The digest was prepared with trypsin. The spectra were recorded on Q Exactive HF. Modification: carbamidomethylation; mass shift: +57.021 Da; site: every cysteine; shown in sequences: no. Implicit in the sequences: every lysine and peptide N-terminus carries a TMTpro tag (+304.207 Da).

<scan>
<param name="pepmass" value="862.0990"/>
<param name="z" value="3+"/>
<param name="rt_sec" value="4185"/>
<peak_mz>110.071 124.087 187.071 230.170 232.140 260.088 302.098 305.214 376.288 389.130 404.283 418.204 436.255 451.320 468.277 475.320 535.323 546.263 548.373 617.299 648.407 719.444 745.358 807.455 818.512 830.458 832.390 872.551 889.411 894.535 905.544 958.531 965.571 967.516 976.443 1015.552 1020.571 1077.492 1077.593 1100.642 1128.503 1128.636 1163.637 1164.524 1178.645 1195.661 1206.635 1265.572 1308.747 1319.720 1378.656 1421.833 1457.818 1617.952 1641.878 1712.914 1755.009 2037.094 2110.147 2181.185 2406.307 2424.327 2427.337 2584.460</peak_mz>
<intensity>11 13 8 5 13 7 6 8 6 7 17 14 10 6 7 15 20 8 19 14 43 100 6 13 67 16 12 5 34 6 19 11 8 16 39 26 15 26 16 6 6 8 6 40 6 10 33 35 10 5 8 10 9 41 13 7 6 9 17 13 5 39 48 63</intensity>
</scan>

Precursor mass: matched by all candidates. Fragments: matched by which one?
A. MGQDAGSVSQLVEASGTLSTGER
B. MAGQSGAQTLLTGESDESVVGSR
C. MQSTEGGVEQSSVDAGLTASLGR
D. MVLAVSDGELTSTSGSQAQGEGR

Answer: D
b and y ions matched to peaks: 1 for A, 1 for B, 2 for C and 22 for D.

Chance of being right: 99%
Peak identities: 719.444 b4; 818.512 b5; 648.407 b3; 1164.524 y12; 976.443 y10; 1265.572 y13; 889.411 y9; 1206.635 b9; 1077.492 y11; 535.323 b2; 905.544 b6; 1077.593 b8; 1020.571 b7; 617.299 y6; 418.204 y4; 232.140 y2; 832.390 y8; 436.255 b1; 1378.656 y14; 187.071 int GE; 305.214 tag ion; 546.263 y5; 389.130 int SDGE; 260.088 int SDG; 1178.645 a9; 745.358 y7; 302.098 int DGE; 1319.720 b10